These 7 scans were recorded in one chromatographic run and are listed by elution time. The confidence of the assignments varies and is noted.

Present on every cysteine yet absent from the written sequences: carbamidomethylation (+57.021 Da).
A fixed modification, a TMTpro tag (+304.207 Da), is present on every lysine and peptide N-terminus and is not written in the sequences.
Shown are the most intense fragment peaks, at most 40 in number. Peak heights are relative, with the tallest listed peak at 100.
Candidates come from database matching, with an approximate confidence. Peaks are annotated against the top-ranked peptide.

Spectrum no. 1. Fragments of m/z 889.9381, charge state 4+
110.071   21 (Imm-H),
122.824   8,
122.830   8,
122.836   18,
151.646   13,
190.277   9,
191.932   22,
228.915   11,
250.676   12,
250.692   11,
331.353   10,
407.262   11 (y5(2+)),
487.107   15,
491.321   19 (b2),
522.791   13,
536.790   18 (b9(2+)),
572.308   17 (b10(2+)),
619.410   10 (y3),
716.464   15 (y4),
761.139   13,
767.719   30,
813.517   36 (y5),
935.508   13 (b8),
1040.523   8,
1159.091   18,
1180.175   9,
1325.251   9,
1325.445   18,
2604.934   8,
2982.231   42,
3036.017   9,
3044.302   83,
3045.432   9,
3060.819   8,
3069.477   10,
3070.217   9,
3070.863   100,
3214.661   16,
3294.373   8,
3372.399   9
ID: SVATGASGHAPAS(ph)PDAQSSENQATHPPPAK
Est. probability: 40%
Close rivals: SVATGASGHAPASPDAQS(ph)SENQATHPPPAK 5%; SVATGASGHAPASPDAQSS(ph)ENQATHPPPAK 5%; SVATGASGHAPASPDAQSSENQAT(ph)HPPPAK 5%
The peaks do not settle the modification site.

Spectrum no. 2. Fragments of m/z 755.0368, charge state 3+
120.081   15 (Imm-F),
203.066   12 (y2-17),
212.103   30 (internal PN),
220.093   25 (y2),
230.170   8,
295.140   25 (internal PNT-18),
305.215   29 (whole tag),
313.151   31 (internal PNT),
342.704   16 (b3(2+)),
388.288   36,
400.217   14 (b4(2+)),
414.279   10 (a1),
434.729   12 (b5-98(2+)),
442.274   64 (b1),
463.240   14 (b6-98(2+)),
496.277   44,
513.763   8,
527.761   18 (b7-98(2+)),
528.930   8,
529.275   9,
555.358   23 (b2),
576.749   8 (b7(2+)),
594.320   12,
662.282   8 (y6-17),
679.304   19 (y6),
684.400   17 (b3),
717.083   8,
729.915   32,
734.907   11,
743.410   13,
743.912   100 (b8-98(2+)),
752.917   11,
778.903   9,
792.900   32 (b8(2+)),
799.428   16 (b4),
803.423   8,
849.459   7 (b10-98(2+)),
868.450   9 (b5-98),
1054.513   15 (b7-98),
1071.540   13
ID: HIEDS(ph)GEKPNTFSN
Est. probability: 99%

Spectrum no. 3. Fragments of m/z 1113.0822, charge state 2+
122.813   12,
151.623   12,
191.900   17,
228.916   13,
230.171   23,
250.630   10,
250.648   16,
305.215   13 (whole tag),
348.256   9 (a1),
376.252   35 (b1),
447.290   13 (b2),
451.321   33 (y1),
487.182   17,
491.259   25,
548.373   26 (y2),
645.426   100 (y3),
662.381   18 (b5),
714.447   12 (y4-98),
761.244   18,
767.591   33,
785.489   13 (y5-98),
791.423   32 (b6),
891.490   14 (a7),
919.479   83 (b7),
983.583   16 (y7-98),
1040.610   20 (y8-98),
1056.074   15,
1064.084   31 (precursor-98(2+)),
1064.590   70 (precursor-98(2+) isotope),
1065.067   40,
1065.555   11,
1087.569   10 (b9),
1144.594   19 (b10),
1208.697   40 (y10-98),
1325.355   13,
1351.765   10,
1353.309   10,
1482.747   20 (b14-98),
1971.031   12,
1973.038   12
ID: AAGSAEQPAGPTAS(ph)PPK
Est. probability: 99%

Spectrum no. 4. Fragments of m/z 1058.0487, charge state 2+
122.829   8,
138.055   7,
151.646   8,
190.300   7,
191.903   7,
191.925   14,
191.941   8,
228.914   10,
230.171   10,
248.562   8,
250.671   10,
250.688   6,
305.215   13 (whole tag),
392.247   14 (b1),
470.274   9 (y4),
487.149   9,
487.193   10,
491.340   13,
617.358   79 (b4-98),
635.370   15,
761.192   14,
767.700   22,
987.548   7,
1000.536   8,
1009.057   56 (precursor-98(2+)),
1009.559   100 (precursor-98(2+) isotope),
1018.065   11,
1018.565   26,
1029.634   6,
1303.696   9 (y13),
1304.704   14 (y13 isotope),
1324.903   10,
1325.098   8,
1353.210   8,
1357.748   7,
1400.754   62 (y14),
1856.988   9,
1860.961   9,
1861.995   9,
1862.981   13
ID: SVGS(ph)PPPAATPTPTPPTR
Est. probability: 55%

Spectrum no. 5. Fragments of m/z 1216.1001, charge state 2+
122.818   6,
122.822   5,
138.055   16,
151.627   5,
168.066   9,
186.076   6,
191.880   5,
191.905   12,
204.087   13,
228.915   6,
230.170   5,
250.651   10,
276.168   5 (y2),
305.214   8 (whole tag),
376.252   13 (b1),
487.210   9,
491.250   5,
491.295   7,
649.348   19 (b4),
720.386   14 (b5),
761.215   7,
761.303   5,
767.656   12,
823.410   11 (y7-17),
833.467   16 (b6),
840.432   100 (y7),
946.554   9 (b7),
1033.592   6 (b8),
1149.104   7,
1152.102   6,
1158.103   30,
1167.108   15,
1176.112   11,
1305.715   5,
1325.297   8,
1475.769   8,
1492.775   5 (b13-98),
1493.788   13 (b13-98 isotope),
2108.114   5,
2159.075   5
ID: AGTDALLSTSTST(ph)PPQQNTR selected as M+1
Est. probability: 50%
Close rivals: AGTDALLSTS(ph)TSTPPQQNTR selected as M+1 10%; AGTDALLSTSTS(ph)TPPQQNTR selected as M+1 10%; AGTDALLST(ph)STSTPPQQNTR selected as M+1 5%
The peaks do not settle the modification site.

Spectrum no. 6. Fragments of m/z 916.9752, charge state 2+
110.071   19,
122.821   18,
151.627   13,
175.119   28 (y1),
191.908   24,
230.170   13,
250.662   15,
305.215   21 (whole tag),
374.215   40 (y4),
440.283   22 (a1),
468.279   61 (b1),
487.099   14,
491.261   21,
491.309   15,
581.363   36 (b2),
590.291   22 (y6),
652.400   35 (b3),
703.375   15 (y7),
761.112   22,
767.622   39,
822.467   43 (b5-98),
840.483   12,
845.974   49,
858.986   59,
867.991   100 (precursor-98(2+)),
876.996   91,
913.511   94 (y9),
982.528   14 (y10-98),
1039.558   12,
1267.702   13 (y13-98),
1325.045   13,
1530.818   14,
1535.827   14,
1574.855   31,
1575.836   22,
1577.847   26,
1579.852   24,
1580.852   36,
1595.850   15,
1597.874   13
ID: YLATS(ph)PILSEGAAR
Est. probability: 95%

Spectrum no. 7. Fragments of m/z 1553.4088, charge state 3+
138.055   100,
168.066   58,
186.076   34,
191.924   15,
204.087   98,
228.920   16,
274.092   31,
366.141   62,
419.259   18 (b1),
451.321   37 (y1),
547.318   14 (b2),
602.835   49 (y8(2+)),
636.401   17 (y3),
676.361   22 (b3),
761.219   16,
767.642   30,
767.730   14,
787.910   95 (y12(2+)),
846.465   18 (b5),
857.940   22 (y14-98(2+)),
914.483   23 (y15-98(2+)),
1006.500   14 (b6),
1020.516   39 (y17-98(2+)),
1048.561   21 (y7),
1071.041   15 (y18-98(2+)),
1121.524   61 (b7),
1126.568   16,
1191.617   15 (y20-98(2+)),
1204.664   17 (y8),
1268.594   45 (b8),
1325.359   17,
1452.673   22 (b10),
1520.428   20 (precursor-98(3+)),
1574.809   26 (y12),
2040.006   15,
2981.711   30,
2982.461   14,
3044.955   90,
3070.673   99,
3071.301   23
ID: NQEGLCDFPSPENSQGILQTPDIAS(ph)PSADRPEGEGQK selected as M+1
Est. probability: 80%
Close rivals: NQEGLCDFPSPEN(deam)SQGILQTPDIAS(ph)PSADRPEGEGQK 15%
Either deamidation, or the instrument picked a heavier isotope.

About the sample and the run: Sample from Mus musculus. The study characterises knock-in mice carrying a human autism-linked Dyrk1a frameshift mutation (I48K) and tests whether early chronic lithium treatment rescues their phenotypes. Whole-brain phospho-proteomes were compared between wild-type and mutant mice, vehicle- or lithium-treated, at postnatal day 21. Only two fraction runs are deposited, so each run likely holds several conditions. For digestion, trypsin was used. MS2 spectra: HCD, acquired on Orbitrap Fusion.